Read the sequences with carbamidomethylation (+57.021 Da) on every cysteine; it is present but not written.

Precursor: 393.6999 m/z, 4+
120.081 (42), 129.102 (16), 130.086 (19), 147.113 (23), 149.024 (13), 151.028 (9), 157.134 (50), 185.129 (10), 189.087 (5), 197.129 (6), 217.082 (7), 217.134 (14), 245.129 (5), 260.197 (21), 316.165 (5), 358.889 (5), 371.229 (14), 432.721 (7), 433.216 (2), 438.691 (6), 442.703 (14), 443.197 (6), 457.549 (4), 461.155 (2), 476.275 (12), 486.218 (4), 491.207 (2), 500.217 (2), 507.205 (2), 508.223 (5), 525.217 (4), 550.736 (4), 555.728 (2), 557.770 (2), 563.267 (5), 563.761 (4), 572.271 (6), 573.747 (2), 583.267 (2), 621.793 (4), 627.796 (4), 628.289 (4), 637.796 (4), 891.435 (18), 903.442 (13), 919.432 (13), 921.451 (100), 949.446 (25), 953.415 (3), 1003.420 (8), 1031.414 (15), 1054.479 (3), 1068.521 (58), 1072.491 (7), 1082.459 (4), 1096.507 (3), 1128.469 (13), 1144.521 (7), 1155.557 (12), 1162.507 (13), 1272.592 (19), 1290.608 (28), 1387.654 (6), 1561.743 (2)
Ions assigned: nothing assigned
Best candidate: no confident match

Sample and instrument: The sample derives from Verticillium dahliae JR2. Sample conditions: strain: JR2; material: mycelium; medium: simulated xylem medium; time: 2 days; extract: GFP pull-down eluate. The protein sample was treated with trypsin for digestion. Acquisition instrument: Q Exactive HF. Charge deconvolution was applied to those fragments whose charge was readable.